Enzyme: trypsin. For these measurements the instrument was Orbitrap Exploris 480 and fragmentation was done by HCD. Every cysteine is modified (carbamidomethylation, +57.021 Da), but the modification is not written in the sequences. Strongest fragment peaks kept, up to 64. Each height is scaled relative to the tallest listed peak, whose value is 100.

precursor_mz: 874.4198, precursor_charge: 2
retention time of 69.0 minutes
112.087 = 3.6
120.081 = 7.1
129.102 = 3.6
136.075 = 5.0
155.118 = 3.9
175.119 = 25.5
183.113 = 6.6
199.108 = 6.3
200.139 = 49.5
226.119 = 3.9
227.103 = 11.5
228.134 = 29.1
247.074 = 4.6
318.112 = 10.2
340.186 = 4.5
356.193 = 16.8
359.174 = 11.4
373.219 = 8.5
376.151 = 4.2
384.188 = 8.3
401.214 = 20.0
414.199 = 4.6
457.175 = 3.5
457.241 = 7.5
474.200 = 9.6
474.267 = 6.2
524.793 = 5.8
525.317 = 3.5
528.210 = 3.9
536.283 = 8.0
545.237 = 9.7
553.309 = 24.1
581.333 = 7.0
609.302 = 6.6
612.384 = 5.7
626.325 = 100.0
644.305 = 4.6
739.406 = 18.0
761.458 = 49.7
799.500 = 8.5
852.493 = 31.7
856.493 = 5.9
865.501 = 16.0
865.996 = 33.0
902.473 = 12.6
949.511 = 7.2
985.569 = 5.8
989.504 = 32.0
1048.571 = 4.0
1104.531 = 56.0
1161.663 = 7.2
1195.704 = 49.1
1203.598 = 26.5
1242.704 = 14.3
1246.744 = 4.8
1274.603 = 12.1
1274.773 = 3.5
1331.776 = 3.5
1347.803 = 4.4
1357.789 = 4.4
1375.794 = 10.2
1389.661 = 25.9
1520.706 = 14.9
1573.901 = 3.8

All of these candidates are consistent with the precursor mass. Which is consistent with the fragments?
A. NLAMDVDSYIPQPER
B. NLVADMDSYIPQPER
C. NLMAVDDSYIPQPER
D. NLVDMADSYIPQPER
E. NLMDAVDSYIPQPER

E (NLMDAVDSYIPQPER).

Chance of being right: 99%
Explained peaks: 626.325 (y(5)) | 1104.531 (y(9)) | 200.139 (a(2)) | 989.504 (y(8)) | 228.134 (b(2)) | 1203.598 (y(10)) | 1389.661 (y(12)) | 175.119 (y(1)) | 401.214 (y(3)) | 739.406 (y(6)) | 1520.706 (y(13)) | 902.473 (y(7)) | 227.103 (int PE) | 359.174 (b(3)) | 318.112 (int MDA) | 545.237 (b(5)) | 474.200 (b(4)) | 384.188 (y(3)-NH3) | 609.302 (y(5)-NH3) | 199.108 (int PE-CO) | 136.075 (immonium Y) | 644.305 (b(6)) | 247.074 (int MD) | 528.210 (b(5)-NH3) | 226.119 (int PQ) | 112.087 (immonium R-NH3) | 457.175 (b(4)-NH3)